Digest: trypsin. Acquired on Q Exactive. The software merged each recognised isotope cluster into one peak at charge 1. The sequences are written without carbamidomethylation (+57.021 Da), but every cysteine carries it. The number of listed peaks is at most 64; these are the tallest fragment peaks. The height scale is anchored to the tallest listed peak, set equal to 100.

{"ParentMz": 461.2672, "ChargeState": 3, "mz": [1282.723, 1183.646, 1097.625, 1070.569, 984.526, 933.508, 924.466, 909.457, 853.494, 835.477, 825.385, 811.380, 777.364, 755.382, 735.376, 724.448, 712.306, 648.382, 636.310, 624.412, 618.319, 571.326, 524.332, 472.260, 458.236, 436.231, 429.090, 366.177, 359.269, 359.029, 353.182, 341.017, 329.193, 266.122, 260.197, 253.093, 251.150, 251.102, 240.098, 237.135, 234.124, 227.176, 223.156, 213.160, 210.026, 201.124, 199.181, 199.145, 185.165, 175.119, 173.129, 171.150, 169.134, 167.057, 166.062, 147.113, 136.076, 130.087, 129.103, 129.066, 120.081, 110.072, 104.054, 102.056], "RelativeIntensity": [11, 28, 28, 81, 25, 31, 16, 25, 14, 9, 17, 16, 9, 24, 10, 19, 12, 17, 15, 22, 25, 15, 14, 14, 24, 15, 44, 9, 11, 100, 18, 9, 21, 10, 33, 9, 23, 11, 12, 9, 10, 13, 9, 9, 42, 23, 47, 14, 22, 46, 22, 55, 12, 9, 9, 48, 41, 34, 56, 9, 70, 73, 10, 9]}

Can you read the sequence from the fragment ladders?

Precursor record: m/z 461.2672 | charge 3+ | neutral mass 1380.780 Da.

With water plus a proton (19.018) as the starting point, the y ladder from the C-terminus reads:
y1 147.113: +128.095 = K
y2 260.197: +113.084 = L/I
y3 359.269: +99.072 = V
y 933.508: +574.239 = a gap of unknown composition
y 1070.569: +137.061 = H
y 1183.646: +113.077 = L/I
y 1282.723: +99.077 = V
Whole peptide (MH+) minus the last y ion: 99.06 = V

b fragments, read from the N-terminus, starting with one proton (1.007):
b2 199.145: +198.138 = a mass that would fit V + V
b 811.380: +612.235 = a gap of unknown composition
b 924.466: +113.086 = L/I

The complement of y 933.508 lies 362.09 from b 811.380: a gap of unknown composition
The complement of y 359.269 lies 99.06 from b 924.466: V

Reading, N- to C-terminus: VVLH[362.09]LVVLK (unresolved stretches are given as masses). Any L could be I.

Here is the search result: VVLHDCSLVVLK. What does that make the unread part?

DC[+57.0215]S accounts for the 362.09 gap (calc. 362.090).
Calculated mass 1380.780 Da; observed 1380.780 Da.

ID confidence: 99%
Annotation: [(110.072, "imm. H"), (129.103, "y1-H2O"), (130.087, "y1-NH3"), (147.113, "y1"), (171.150, "a2"), (199.145, "b2"), (260.197, "y2"), (359.269, "y3"), (366.177, "int LHD"), (811.380, "b7"), (924.466, "b8"), (933.508, "y8"), (1070.569, "y9"), (1183.646, "y10"), (1282.723, "y11")]